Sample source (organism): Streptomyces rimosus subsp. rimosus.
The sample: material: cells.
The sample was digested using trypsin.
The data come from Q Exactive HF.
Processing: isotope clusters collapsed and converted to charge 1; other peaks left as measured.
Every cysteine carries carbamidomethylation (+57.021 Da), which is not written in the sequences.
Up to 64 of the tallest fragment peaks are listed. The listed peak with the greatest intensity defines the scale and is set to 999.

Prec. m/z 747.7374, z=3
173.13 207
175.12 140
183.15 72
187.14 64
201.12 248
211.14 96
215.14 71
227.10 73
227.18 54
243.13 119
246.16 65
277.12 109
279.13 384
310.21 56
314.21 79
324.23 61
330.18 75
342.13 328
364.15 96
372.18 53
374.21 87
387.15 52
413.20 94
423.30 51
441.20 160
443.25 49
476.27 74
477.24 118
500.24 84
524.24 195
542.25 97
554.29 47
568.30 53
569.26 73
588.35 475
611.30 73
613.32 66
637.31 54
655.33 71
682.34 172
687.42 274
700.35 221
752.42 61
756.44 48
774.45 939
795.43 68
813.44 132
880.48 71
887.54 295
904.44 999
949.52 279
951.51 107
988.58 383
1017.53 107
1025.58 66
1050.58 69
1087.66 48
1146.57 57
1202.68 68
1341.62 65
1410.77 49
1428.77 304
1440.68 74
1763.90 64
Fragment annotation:
173.13,a2
175.12,y1
183.15,internal IP-CO
187.14,internal TI-CO
201.12,b2
211.14,internal IP
215.14,internal TI
227.10,internal PE
227.18,internal II
243.13,internal IE
246.16,y2
314.21,b3
342.13,internal PED
372.18,internal IEE
374.21,y3
387.15,internal EEGA
441.20,internal PEDV
443.25,b4
542.25,internal PEDVT
554.29,b5-H2O
588.35,y5
611.30,b6-H2O
655.33,internal PEDVTI
682.34,b7-H2O
687.42,y6
700.35,b7
756.44,y7-H2O
774.45,y7
795.43,b8-H2O
813.44,b8
988.58,y9
1087.66,y10
1202.68,y11
1410.77,y13-H2O
1428.77,y13
Suggested sequence: SIIEEGAIPEDVTISVLTQAR
Certainty: 99%
Formula: C97H165N25O35
Calculated monoisotopic mass: 2240.1900 Da
Precursor mass error: +0.2 ppm
Cleavages seen: 14 of 20
Measured neutral mass: 2240.190 Da
Residues whose order the peaks leave open: S1-I2, E5-A7, P9-E10, T13-I14, L17-T18